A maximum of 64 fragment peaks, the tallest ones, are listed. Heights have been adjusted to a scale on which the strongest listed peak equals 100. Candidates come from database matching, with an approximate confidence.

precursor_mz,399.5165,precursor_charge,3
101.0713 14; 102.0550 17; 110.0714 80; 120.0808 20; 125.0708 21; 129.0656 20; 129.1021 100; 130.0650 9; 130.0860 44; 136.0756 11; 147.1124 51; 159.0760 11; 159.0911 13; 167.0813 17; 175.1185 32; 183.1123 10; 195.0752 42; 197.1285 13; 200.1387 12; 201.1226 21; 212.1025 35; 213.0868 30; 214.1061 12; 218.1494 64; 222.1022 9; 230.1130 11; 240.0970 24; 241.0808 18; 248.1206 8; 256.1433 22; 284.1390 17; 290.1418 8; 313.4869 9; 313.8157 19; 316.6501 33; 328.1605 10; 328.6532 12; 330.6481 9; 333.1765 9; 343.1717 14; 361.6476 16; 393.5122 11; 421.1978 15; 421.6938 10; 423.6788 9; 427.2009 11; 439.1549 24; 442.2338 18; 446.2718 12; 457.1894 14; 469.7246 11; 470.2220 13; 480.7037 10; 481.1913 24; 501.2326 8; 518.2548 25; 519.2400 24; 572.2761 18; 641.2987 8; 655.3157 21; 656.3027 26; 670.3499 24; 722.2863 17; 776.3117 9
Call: QEPWHGEN(+0.98)AK, secure
Modified residues: deamidation on N8 | Monoisotopic mass: 1195.5258 Da | Mass error: +1.6 ppm | Explained intensity: 53% | Backbone bonds with an ion: 7 of 9 | Observed mass: 1195.528 Da | Residues the ladder does not order: Q1-E2, G6-E7
Fragment annotation: 101.0713 -> a(1), 102.0550 -> immonium E, 110.0714 -> immonium H, 129.1021 -> y(1)-H2O, 130.0860 -> y(1)-NH3, 147.1124 -> y(1), 159.0911 -> immonium W, 200.1387 -> y(2)-H2O, 201.1226 -> y(2)-NH3, 218.1494 -> y(2), 230.1130 -> a(2), 240.0970 -> b(2)-H2O, 241.0808 -> b(2)-NH3, 313.8157 -> y(8)^3, 328.6532 -> y(6)^2, 330.6481 -> b(5)-H2O^2, 333.1765 -> y(3), 393.5122 -> p-H2O^3, 421.1978 -> int. PWH, 421.6938 -> y(7)^2, 423.6788 -> b(7)-H2O^2, 439.1549 -> int. HGEN(+0.98), 470.2220 -> y(8)^2, 481.1913 -> b(8)-H2O^2, 501.2326 -> y(5)-H2O, 519.2400 -> y(5), 656.3027 -> y(6), 722.2863 -> int. PWHGEN(+0.98)

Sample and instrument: The analysed material came from Homo sapiens. Conditions of this sample: material: ejaculated spermatozoa. The proteins were cleaved with trypsin. The data were collected using HCD fragmentation.